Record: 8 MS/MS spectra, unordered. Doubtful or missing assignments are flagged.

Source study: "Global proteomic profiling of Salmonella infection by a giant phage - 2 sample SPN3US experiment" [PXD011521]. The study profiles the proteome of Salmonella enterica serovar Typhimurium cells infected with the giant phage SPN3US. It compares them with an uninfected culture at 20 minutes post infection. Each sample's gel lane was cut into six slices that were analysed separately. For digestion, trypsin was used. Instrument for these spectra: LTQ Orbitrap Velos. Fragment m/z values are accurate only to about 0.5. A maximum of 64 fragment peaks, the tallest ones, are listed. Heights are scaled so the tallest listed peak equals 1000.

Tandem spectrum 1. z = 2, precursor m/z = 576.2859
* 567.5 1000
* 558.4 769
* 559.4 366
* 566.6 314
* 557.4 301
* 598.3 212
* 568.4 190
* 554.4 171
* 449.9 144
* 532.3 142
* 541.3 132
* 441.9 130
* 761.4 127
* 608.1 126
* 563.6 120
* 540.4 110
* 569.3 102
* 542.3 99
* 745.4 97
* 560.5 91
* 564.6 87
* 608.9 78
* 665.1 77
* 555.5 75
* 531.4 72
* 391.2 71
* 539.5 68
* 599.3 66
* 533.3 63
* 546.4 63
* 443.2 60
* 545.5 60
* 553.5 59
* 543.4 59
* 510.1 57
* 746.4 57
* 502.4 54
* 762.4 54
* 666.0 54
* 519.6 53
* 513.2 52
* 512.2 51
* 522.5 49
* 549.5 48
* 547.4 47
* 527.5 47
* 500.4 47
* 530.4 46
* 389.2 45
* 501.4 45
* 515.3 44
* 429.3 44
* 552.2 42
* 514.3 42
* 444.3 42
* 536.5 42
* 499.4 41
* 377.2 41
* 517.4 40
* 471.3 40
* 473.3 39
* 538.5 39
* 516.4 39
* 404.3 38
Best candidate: no confident match

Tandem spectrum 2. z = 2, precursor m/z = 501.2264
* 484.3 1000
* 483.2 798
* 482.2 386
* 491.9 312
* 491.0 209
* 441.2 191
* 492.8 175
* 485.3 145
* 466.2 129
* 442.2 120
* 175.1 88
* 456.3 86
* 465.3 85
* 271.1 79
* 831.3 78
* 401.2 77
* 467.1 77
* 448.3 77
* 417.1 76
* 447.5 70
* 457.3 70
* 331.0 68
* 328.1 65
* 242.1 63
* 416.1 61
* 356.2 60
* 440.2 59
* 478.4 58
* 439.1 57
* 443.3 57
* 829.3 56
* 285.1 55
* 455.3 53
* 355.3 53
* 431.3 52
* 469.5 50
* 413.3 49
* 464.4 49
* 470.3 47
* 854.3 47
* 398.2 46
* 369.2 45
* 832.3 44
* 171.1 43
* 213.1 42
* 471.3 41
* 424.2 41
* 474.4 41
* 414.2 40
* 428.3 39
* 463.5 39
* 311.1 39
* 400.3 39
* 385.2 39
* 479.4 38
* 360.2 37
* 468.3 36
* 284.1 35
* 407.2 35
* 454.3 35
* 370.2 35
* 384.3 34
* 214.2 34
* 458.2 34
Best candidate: not identified

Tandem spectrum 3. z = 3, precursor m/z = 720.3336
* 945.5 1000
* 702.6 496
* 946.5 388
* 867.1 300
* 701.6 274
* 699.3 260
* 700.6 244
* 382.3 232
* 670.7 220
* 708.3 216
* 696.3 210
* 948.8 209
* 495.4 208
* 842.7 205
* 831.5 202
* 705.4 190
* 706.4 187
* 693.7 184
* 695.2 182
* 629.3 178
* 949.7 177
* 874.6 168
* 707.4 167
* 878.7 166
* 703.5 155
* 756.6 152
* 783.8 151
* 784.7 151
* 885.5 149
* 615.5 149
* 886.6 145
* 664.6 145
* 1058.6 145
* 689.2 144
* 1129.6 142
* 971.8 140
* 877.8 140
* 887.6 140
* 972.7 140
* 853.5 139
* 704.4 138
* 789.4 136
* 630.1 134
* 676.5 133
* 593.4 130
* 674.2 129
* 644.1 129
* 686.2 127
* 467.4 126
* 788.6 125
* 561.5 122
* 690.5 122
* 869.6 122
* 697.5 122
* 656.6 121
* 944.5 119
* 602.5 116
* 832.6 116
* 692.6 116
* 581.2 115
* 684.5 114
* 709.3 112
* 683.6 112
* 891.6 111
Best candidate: unassigned

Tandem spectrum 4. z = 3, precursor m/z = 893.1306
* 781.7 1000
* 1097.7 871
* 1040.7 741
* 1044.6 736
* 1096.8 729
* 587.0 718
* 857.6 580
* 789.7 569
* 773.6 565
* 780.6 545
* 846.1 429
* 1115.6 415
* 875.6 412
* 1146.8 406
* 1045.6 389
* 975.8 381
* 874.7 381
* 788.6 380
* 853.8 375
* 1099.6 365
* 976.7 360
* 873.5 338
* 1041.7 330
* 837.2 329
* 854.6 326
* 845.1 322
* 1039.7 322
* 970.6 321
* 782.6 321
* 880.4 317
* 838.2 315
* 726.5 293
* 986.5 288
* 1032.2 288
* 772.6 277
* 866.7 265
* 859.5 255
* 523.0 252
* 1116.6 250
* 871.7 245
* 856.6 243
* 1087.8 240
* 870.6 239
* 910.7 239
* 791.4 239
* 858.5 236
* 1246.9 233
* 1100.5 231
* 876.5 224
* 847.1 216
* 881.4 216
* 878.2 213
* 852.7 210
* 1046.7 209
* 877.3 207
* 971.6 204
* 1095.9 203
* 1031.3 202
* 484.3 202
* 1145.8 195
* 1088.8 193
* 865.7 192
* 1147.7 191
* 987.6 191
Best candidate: none found

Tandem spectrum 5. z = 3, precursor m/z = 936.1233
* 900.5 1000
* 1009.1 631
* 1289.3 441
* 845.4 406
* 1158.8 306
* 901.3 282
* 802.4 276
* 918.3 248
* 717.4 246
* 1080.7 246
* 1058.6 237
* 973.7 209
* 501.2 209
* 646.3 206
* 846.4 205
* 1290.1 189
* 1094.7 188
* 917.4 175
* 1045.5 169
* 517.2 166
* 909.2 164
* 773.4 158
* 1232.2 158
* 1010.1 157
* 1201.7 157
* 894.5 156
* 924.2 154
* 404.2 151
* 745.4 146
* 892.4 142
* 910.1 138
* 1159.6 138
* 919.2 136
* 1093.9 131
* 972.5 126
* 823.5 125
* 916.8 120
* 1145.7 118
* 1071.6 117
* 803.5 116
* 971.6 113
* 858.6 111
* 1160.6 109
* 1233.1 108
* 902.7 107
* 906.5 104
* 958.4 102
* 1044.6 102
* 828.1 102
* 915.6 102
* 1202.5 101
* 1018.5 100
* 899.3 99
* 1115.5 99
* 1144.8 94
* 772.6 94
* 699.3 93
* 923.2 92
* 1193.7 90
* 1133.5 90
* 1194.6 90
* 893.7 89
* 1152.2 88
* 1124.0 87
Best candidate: ELAVQSANSTNSQSDLDSIQAEITQR selected as M+1 [0.90]
Ion assignments:
404.2	y3
517.2	y4
646.3	y5
717.4	y6
845.4	y7
958.4	y8
1045.5	y9
1160.6	y10
802.4	y14^2+
1133.5	y21^2+
699.3	b7
900.5	b9
1115.5	b11
823.5	b16^2+
1201.7	b23^2+
1071.6	b21-H2O^2+
1080.7	b21^2+ or y20-H2O^2+
846.4	y7 iso1
901.3	b9 iso1

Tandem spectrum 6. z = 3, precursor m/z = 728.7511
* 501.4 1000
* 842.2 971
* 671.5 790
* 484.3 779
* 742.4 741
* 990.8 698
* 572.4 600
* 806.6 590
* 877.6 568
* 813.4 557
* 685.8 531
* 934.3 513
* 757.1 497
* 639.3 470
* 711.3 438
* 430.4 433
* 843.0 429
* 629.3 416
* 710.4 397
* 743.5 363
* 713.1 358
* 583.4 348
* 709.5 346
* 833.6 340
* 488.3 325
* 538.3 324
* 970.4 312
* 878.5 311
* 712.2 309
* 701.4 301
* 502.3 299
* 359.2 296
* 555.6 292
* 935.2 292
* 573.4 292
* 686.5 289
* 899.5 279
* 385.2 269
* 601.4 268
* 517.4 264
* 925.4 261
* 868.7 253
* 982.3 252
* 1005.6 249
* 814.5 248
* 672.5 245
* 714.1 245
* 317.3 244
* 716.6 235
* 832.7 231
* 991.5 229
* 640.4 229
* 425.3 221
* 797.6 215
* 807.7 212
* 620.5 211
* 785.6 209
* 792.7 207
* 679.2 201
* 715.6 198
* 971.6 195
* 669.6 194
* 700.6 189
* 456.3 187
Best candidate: unknown

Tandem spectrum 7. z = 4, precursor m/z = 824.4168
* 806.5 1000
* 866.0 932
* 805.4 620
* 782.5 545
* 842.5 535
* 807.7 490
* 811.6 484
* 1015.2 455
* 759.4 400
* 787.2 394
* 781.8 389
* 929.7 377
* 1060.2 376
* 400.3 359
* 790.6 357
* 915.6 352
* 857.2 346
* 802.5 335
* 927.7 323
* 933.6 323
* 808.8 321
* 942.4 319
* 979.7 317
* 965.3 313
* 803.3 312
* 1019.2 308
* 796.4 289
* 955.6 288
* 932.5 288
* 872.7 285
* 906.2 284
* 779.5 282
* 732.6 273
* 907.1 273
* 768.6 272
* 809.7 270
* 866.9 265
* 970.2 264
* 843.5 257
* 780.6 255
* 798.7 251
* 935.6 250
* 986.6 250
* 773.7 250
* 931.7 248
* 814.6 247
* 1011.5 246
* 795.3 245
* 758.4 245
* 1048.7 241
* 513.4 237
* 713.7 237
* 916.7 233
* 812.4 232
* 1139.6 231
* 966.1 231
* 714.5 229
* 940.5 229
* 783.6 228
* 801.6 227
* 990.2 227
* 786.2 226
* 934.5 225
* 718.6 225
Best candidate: no peptide assigned

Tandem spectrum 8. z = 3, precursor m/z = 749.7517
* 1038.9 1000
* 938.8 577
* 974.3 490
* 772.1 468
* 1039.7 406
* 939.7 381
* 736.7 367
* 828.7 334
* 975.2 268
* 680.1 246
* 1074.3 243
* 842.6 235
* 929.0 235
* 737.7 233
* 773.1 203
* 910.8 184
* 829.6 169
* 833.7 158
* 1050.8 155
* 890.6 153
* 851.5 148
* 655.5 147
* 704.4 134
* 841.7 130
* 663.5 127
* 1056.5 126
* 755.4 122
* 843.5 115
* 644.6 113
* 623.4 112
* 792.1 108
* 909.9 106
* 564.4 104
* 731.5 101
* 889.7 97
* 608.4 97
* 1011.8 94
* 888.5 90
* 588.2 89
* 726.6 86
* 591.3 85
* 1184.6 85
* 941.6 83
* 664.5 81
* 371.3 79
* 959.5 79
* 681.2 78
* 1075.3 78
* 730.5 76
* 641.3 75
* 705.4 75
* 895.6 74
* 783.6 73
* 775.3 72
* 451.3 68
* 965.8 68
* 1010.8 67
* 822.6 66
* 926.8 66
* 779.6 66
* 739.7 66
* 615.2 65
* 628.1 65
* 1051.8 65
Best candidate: no reliable match